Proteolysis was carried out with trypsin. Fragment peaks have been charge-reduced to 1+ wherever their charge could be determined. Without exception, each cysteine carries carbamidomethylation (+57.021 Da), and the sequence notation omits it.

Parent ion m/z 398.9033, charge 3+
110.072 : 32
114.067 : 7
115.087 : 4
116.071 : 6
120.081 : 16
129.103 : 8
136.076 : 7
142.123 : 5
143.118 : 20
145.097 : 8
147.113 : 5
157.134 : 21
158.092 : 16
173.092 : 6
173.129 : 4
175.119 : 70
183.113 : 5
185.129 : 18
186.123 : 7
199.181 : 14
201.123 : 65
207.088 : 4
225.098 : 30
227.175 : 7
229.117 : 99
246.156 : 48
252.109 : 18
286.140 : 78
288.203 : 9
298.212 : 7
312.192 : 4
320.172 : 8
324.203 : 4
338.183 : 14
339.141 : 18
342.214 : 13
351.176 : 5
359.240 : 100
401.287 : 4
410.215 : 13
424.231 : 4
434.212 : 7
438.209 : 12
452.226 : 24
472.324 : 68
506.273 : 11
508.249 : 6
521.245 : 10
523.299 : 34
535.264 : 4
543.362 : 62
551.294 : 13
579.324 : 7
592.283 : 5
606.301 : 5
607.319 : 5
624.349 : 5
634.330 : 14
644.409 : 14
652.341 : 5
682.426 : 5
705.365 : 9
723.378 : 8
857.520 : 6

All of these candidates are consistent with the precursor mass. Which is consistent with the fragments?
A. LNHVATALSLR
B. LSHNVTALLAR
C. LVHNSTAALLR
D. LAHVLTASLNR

It's B: LSHNVTALLAR.

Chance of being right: 99%
Assigned peaks: y3 = 359.240, y1 = 175.119, y4 = 472.324, b2 = 201.123, y5 = 543.362, y2 = 246.156, a5 = 523.299, imm H = 110.072, int SH = 225.098, b4 = 452.226, int AL-28 = 157.134, int SHN = 339.141, int AL = 185.129, int HN = 252.109, y1-17 = 158.092, b3 = 338.183, b6-18 = 634.330, y6 = 644.409, int LL-28 = 199.181, b5 = 551.294, y3-17 = 342.214, int SHNV = 438.209, b7-18 = 705.365, b3-18 = 320.172, int TA-28 = 145.097, b7 = 723.378, b4-18 = 434.212, int ALL = 298.212, int LL = 227.175, y8 = 857.520, int TA = 173.092, b6 = 652.341, int HNV = 351.176, a6 = 624.349, b2-18 = 183.113, a4 = 424.231, a2 = 173.129, int SH-18 = 207.088